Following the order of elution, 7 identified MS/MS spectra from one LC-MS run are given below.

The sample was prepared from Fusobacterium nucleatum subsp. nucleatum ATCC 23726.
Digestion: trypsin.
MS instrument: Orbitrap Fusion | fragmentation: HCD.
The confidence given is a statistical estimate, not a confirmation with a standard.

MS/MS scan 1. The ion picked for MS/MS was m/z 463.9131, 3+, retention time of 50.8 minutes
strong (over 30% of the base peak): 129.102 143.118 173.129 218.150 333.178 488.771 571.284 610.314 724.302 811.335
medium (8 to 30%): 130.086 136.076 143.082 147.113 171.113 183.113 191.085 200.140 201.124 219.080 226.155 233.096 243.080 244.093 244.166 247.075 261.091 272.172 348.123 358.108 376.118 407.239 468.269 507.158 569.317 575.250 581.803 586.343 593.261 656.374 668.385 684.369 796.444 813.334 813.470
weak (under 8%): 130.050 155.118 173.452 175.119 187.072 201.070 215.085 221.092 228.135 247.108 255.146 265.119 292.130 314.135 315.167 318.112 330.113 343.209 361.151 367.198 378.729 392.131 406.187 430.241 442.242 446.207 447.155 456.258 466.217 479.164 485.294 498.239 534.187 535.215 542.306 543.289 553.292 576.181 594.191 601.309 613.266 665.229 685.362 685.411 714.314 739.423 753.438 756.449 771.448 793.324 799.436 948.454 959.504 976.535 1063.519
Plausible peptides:
1. GIGGEYGAVTGRPR - confident
Error: +1.0 ppm; Share of listed intensity explained: 35%; Cleavages seen: 11 of 13; From protein: Adenylosuccinate synthetase (purA, O68581); Residues the ladder does not order: G1-I2, G11-R12
Peak labels:
143.118	a2
610.314	y12 2+
488.771	y9 2+
136.076	Imm-Y
796.444	y8-NH3
569.317	y5-NH3
407.239	y8 2+
171.113	b2
244.093	internal-GGE
813.470	y8
272.172	y2
668.385	y6-NH3
586.343	y5
581.803	y11 2+
200.140	a3
468.269	y4-NH3
739.423	y7-NH3
685.411	y6
175.119	y1
292.130	internal-YGA
485.294	y4
553.292	y10 2+
255.146	y2-NH3
378.729	y7 2+
343.209	y6 2+
959.504	y9-NH3
756.449	y7
601.309	y12-H2O 2+
228.135	b3
976.535	y9

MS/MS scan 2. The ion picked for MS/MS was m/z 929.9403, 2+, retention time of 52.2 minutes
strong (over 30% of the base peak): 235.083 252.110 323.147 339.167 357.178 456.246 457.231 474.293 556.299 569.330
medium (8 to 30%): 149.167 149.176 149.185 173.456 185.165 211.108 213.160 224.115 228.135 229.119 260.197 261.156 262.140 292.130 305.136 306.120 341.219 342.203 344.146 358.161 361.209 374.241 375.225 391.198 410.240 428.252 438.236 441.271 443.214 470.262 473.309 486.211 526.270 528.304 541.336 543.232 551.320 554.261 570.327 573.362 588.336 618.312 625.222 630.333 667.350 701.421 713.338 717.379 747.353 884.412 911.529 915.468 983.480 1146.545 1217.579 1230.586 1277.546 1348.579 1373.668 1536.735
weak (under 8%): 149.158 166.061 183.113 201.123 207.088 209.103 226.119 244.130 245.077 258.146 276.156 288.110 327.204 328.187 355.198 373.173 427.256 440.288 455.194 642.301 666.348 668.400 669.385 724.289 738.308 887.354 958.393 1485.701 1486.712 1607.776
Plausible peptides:
1. NHAYGVAYVHENEDIK - confident
Error: +0.8 ppm; Share of listed intensity explained: 30%; Cleavages seen: 12 of 15; From protein: Fusobacterium outer membrane protein family (HMPREF0397_1154, D5RD69); Residues the ladder does not order: N1-H2, N12-E13, I15-K16
Peak labels:
252.110	b2
323.147	b3
235.083	b2-NH3
884.412	y7
306.120	b3-NH3
228.135	internal-GVA
1373.668	y12
1217.579	y10
292.130	internal-AYG
391.198	internal-AYGV
747.353	y6
1536.735	y13
260.197	y2
983.480	y8
358.161	internal-EDI
618.312	y5
486.211	b4
1146.545	y9
375.225	y3
305.136	b3-H2O
713.338	b7
224.115	a2
543.232	b5
1607.776	y14
642.301	b6

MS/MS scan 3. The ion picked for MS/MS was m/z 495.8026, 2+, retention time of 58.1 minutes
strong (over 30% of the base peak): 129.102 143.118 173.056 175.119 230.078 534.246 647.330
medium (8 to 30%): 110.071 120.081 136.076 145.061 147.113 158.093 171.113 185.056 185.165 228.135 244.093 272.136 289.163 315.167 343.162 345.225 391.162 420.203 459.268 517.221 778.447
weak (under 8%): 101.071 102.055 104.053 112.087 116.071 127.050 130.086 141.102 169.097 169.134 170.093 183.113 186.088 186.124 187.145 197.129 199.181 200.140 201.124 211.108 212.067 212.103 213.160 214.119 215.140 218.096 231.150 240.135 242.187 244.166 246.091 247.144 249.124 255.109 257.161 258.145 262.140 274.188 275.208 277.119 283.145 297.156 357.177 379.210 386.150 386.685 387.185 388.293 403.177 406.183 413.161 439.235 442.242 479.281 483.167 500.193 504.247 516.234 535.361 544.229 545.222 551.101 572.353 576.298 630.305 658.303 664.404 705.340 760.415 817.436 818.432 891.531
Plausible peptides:
1. VLNEFLKK - probable
Error: -0.3 ppm; Share of listed intensity explained: 13%; Cleavages seen: 7 of 7; From protein: ROK family protein (xylR, D5RDU4); Residues the ladder does not order: none
Peak labels:
129.102	y1-H2O
185.165	a2
120.081	Imm-F
147.113	y1
778.447	y6
130.086	y1-NH3
275.208	y2
213.160	b2
891.531	y7
535.361	y4
102.055	Imm-E
388.293	y3
664.404	y5

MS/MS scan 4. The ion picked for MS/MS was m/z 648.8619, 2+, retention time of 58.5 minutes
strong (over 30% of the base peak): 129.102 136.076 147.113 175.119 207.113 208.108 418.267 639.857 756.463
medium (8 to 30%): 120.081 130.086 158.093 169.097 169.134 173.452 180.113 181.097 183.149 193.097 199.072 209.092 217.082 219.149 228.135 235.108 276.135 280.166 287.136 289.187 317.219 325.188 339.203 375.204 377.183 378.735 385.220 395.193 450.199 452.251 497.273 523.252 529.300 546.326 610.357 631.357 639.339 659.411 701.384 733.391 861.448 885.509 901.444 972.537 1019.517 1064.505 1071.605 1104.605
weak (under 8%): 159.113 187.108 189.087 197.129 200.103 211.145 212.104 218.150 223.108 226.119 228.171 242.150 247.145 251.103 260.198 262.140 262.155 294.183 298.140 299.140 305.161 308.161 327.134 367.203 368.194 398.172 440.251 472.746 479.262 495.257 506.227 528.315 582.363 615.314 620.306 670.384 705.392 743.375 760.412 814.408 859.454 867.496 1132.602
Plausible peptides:
1. QPVSEPLQTGIK - confident
Error: +0.6 ppm; Share of listed intensity explained: 46%; Cleavages seen: 10 of 11; From protein: ATP synthase subunit alpha (atpA, Q8RGE0); Residues the ladder does not order: Q1-P2
Peak labels:
756.463	y7
129.102	y1-H2O
147.113	y1
639.857	parent-H2O 2+
208.108	b2-H2O
418.267	y4
1019.517	b10-H2O
972.537	y9
209.092	b2-NH3
1071.605	y10
339.203	internal-PLQ
130.086	y1-NH3
523.252	b5-H2O
733.391	b7-H2O
378.735	y7 2+
317.219	y3
546.326	y5
497.273	internal-PLQTG
861.448	b8-H2O
529.300	y5-NH3
610.357	internal-PLQTGI
395.193	b4-NH3
659.411	y6
325.188	b3
885.509	y8
287.136	internal-QTG
260.198	y2
867.496	y8-H2O
1132.602	b11-H2O
308.161	b3-NH3
528.315	y5-H2O
440.251	internal-PLQT
620.306	b6-H2O
226.119	b2
Probably co-isolated: AYYSAQYYAAK [z=2] - y2 218.150, b2 235.108, y3 289.187, b3 398.172, y4 452.251, y5 615.314, y6 743.375, y7 814.408, y8 901.444, y9 1064.505

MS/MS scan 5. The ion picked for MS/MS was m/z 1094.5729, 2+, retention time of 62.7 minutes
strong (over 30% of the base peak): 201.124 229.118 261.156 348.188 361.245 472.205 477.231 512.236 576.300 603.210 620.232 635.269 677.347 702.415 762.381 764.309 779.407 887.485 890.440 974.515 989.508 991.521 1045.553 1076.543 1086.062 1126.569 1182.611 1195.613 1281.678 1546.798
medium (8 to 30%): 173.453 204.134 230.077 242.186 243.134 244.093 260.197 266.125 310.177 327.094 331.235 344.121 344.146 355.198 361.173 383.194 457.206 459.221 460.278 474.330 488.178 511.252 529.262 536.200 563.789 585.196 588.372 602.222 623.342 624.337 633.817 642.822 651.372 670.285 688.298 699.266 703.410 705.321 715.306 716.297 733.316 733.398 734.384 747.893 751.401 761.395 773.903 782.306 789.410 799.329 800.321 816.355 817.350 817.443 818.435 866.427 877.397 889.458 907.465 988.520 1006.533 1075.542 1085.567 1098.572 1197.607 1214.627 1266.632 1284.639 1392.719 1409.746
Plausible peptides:
1. QGTLEIHQVHASPITVESGGK - confident
Error: +1.3 ppm; Share of listed intensity explained: 53%; Cleavages seen: 14 of 20; From protein: Peptidase S8/S53 domain-containing protein (HMPREF0397_0469, D5RB84); Residues the ladder does not order: Q1-E5, P13-I14, G20-K21
Peak labels:
348.188	y4
887.485	y9
1086.062	parent-NH3 2+
477.231	y5
1182.611	y12
677.347	y7
890.440	b8-NH3
974.515	y10
989.508	b9-NH3
1045.553	y11
779.407	b7
576.300	y6
762.381	b7-NH3
1281.678	y13
261.156	y3
1126.569	b10-NH3
1546.798	y15
512.236	b5-NH3
201.124	internal-TV
229.118	internal-VE
1197.607	b11-NH3
459.221	y5-H2O
383.194	b4-NH3
907.465	b8
1085.567	parent-H2O 2+
1284.639	b12-NH3
773.903	y15 2+
642.822	b12-NH3 2+
511.252	b5-H2O
204.134	y2
624.337	b6-H2O
889.458	b8-H2O
1409.746	y14
761.395	b7-H2O
1392.719	y14-NH3
243.134	internal-LE
266.125	internal-HQ
1006.533	b9
529.262	b5
988.520	b9-H2O
1214.627	b11
747.893	b14-NH3 2+
563.789	b10-NH3 2+

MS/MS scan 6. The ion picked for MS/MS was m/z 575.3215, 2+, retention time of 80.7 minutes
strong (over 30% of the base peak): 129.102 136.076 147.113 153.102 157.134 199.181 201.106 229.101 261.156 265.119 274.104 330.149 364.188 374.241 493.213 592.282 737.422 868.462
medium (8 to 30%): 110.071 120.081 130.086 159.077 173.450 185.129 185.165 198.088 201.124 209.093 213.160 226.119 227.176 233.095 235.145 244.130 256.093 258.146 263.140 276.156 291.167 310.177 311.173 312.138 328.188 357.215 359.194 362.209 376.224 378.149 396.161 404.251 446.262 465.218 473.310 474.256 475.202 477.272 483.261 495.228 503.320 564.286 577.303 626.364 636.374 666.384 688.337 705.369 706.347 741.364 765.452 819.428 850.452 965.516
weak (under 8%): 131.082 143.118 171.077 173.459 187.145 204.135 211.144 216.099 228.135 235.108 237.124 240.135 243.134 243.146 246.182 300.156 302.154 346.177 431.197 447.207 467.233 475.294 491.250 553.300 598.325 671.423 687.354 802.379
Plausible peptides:
1. ALPMTYVINK - confident
Error: +1.8 ppm; Share of listed intensity explained: 49%; Cleavages seen: 8 of 9; From protein: Redoxin family protein (tlpA2, D5RAB5); Residues the ladder does not order: A1-L2
Peak labels:
157.134	a2
737.422	y6
261.156	y2
129.102	y1-H2O
868.462	y7
374.241	y3
147.113	y1
330.149	internal-PMT
364.188	internal-TYV
592.282	internal-PMTYV
493.213	internal-PMTY
136.076	Imm-Y
473.310	y4
965.516	y8
636.374	y5
483.261	y8 2+
185.129	b2
130.086	y1-NH3
312.138	internal-PMT-H2O
495.228	internal-MTYV
244.130	y2-NH3
474.256	y8-H2O 2+
396.161	internal-MTY
310.177	y5-NH3 2+
357.215	y3-NH3
378.149	internal-MTY-H2O
705.369	internal-PMTYVI
850.452	y7-H2O
477.272	internal-TYVI
376.224	internal-YVI
243.146	y2-H2O
346.177	internal-TYV-H2O

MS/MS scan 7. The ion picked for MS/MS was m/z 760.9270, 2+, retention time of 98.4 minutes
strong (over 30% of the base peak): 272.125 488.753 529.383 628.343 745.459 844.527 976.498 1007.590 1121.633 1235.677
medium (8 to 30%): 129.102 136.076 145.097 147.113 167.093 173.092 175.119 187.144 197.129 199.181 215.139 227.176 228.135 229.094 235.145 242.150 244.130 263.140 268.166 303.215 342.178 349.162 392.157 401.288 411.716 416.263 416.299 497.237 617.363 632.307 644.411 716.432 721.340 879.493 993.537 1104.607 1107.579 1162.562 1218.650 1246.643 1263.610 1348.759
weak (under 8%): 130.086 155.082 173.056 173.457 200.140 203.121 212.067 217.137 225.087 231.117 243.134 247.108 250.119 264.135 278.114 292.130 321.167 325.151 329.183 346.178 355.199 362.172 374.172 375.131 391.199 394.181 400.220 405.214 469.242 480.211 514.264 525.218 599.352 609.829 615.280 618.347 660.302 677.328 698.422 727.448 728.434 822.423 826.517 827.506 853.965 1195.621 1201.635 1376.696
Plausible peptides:
1. ATINNYVTDLLRK - confident
Error: +2.4 ppm; Share of listed intensity explained: 58%; Cleavages seen: 11 of 12; From protein: Alkaline shock response membrane anchor protein AmaP (HMPREF0397_1888, D5RFA3); Residues the ladder does not order: A1-T2
Peak labels:
844.527	y7
745.459	y6
1235.677	y10
1007.590	y8
529.383	y4
1121.633	y9
268.166	b3-H2O
199.181	internal-LL-CO
129.102	y1-H2O
1218.650	b11
173.092	b2
644.411	y5
136.076	Imm-Y
229.094	internal-NN
228.135	internal-IN
392.157	internal-NNY
187.144	internal-TI-CO
145.097	a2
215.139	internal-TI
263.140	internal-YV
227.176	internal-LL
303.215	y2
1104.607	y9-NH3
497.237	b5-NH3
235.145	internal-YV-CO
147.113	y1
416.299	y3
342.178	internal-INN
1348.759	y11
197.129	internal-TI-H2O
278.114	internal-NY
677.328	b6
514.264	b5
826.517	y7-H2O
329.183	internal-TIN
727.448	y6-H2O
618.347	y10 2+
155.082	b2-H2O
400.220	b4
827.506	y7-NH3
660.302	b6-NH3
250.119	internal-NY-CO
200.140	internal-IN-CO
130.086	y1-NH3
609.829	y10-NH3 2+
728.434	y6-NH3